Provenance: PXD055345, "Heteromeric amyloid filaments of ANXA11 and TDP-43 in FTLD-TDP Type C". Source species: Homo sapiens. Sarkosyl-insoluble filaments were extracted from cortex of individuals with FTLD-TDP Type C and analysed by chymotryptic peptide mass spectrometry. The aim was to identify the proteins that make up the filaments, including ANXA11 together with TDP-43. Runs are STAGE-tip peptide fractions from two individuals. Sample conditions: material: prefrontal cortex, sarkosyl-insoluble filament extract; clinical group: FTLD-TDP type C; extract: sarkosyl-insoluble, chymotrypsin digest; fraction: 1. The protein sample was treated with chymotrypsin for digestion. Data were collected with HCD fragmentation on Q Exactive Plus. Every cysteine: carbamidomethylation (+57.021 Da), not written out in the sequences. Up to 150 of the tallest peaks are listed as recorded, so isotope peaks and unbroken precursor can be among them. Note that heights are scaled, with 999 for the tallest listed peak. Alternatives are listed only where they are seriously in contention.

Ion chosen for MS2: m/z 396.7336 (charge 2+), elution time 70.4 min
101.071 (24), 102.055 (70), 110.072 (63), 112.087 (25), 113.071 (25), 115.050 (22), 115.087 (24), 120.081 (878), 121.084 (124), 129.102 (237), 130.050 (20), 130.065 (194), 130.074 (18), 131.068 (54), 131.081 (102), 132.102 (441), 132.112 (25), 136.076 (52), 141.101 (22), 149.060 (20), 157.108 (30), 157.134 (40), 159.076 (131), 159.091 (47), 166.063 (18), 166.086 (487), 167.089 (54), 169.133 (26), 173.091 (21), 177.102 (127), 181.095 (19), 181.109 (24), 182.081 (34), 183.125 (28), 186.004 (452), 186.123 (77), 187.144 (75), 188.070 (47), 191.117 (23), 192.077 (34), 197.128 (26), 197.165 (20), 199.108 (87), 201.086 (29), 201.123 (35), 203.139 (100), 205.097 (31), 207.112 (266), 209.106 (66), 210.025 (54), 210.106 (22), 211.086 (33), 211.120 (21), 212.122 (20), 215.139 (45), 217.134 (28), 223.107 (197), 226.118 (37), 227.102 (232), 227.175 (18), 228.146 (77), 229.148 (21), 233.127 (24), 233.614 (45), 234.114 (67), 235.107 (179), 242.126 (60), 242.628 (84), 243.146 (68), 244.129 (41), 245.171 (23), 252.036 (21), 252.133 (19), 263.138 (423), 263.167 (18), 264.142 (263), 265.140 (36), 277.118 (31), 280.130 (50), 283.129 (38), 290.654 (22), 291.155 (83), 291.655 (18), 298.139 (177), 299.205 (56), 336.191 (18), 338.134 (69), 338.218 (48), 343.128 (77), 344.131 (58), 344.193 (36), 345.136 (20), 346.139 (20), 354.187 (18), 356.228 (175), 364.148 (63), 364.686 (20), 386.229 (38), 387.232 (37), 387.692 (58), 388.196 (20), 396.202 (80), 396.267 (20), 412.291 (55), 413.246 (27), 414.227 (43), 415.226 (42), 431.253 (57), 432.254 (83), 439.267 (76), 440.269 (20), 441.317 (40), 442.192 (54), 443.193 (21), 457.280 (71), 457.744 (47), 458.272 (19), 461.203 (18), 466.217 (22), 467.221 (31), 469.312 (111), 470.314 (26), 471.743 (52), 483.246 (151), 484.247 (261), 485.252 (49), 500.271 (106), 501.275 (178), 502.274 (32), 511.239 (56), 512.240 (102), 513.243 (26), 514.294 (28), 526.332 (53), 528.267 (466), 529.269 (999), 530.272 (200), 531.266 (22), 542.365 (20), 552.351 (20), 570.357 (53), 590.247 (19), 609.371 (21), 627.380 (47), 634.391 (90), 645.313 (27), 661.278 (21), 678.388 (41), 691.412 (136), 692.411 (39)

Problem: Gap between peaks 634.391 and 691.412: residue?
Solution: Delta = 57.021; match: glycine (G) (residue mass 57.021).

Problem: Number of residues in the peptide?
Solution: It has 8 residues.

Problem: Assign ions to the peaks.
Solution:
y1: 166.09
y2: 223.11
y3: 336.19
y6: 634.39
y7: 691.41
b2: 159.08
b4: 344.19
b5: 457.28
b6: 570.36
b7: 627.38
y2-H2O: 205.10
b5-H2O: 439.27
b6-H2O: 552.35
b7-H2O: 609.37
a2: 131.08
a6: 542.37
int(GGK): 243.15
int(GKI): 299.21
int(GGKI): 356.23
int(GKIL): 412.29
immonium F: 120.08
immonium F iso1: 121.08
y1 iso1: 167.09
b5-H2O iso1: 440.27
y7 iso1: 692.41

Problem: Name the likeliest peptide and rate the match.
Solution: TGGKILGF
Reliability: 99%

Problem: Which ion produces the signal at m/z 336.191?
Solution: Assignment for m/z 336.191: y3, i.e. the last 3 residues (LGF), charge 1+.